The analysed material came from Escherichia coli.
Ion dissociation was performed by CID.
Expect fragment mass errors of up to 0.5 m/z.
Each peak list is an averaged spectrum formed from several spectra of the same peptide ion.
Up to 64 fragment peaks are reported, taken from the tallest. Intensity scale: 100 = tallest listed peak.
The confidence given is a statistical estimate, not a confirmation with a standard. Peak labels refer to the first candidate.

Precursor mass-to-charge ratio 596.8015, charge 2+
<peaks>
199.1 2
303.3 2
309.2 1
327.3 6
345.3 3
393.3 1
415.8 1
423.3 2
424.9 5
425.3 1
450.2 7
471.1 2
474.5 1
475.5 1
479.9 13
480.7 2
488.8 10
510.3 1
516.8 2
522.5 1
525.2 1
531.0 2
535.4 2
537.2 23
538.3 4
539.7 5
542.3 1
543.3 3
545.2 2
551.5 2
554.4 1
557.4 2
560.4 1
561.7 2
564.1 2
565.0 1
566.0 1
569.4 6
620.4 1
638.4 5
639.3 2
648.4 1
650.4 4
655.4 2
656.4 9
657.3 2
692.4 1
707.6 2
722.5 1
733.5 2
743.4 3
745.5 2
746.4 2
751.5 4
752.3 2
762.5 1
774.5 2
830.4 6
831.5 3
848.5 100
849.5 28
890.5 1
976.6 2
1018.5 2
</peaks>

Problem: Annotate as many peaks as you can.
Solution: 450.2 -> y3 | 537.2 -> y4 | 650.4 -> y5 | 751.5 -> y6 | 848.5 -> y7 | 424.9 -> y7 2+ | 976.6 -> y8 | 488.8 -> y8 2+ | 345.3 -> b3 | 543.3 -> b5 | 656.4 -> b6 | 743.4 -> b7 | 830.4 -> y7-H2O | 479.9 -> y8-H2O 2+ | 199.1 -> b2-H2O | 327.3 -> b3-H2O | 638.4 -> b6-H2O | 538.3 -> y4 iso1 | 657.3 -> b6 iso1 | 849.5 -> y7 iso1

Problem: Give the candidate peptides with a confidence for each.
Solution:
* DTQPTLSFQR	very strong

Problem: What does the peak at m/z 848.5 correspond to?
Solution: m/z 848.5 is y7: the last 7 residues (PTLSFQR), charge 1+.

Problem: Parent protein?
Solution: ATP-dependent Clp protease ATP-binding subunit ClpA (clpA, P0ABH9), residues 77 to 86.